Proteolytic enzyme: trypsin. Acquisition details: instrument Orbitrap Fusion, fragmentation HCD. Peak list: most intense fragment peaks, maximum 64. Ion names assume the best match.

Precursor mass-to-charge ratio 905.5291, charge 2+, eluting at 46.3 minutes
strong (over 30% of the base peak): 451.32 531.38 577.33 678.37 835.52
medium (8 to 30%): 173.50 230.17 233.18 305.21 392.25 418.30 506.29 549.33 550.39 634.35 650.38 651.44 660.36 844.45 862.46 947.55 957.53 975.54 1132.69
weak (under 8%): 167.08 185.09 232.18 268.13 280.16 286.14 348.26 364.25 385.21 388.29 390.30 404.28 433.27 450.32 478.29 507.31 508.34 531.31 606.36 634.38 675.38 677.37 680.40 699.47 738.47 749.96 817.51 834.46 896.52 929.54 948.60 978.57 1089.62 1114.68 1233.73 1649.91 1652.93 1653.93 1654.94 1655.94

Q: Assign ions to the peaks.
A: y1+ 451.32 | y2+ 550.39 | y3+ 651.44 | y4+ 738.47 | y5+ 835.52 | y6+ 948.60 | y8+ 1132.69 | y9+ 1233.73 | b1+ 392.25 | b2+ 506.29 | b3+ 577.33 | b4+ 678.37 | b6+ 862.46 | b7+ 975.54 | y5-H2O+ 817.51 | y8-H2O+ 1114.68 | b4-H2O+ 660.36 | b6-H2O+ 844.45 | b7-H2O+ 957.53 | a1+ 364.25 | a2+ 478.29 | a3+ 549.33 | a4+ 650.38 | a6+ 834.46 | a7+ 947.55 | precursor-H2O++ 896.52 | internal-PS-H2O 167.08 | internal-PS 185.09 | internal-TPS-H2O 268.13 | internal-TPS 286.14 | internal-SIPS 385.21 | cleaved tag 305.21

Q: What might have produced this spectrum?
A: (tmtpro)-SNATPSIPSTVK(tmtpro) (firm, 99%)

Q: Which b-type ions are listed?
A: b1, b2, b3, b4, b6 and b7.

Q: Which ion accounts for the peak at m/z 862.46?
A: The signal at m/z 862.46 corresponds to b6+, namely the first 6 residues (SNATPS), charge 1+.

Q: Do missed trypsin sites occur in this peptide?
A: It has none.